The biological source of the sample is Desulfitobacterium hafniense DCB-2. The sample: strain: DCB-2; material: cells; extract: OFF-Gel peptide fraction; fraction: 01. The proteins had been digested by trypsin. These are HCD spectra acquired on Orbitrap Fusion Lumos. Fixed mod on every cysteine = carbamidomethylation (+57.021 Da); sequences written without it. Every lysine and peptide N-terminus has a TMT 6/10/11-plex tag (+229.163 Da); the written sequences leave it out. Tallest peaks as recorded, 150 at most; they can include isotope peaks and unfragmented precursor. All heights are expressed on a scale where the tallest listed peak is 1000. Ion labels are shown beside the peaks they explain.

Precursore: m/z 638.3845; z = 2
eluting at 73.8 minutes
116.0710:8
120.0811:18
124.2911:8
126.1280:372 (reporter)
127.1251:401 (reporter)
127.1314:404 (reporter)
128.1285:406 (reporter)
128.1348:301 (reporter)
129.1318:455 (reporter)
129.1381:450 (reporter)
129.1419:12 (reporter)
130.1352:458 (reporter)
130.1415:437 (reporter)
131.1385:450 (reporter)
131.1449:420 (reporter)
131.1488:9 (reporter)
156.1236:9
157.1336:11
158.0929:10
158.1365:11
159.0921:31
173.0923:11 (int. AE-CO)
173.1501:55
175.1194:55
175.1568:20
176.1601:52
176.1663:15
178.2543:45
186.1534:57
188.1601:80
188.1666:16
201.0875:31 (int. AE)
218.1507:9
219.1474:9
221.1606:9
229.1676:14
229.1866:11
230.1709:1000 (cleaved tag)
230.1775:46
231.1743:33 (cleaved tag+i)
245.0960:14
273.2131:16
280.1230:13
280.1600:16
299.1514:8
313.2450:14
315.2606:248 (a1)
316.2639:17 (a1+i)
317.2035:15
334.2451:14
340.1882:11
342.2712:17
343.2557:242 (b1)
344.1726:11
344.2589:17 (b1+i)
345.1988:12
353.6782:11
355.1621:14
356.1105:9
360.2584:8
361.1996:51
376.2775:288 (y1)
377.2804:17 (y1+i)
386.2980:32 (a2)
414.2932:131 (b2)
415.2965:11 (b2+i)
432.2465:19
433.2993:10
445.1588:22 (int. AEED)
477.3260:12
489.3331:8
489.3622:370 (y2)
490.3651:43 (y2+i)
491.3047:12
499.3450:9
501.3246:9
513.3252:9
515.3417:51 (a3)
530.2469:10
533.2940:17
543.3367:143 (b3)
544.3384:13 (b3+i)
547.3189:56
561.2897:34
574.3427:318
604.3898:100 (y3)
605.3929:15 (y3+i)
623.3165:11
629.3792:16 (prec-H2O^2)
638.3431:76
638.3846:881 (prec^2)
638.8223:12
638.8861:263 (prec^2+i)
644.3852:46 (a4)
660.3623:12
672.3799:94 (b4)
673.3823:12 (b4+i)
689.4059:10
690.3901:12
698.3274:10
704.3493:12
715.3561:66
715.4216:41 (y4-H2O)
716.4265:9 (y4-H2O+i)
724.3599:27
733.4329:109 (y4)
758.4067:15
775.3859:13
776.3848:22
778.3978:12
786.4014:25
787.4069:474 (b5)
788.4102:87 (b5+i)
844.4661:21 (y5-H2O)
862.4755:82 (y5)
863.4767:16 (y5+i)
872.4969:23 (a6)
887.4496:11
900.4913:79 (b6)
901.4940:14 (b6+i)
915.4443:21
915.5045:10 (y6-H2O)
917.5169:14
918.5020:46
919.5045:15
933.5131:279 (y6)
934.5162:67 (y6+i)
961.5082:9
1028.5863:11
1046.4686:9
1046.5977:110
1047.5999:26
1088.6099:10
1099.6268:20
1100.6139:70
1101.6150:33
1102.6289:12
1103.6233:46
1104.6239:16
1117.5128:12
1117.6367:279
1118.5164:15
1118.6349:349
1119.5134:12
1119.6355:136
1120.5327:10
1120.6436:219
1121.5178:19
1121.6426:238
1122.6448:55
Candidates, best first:
* IAEEDLK | near certain, 99%
Mods: only the fixed ones; Theoretical neutral mass: 1274.7488 Da; Mass error: +4.5 ppm; Bond coverage: 6 of 6; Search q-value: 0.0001; Taxon: Desulfitobacterium hafniense; Order not shown by the fragments: none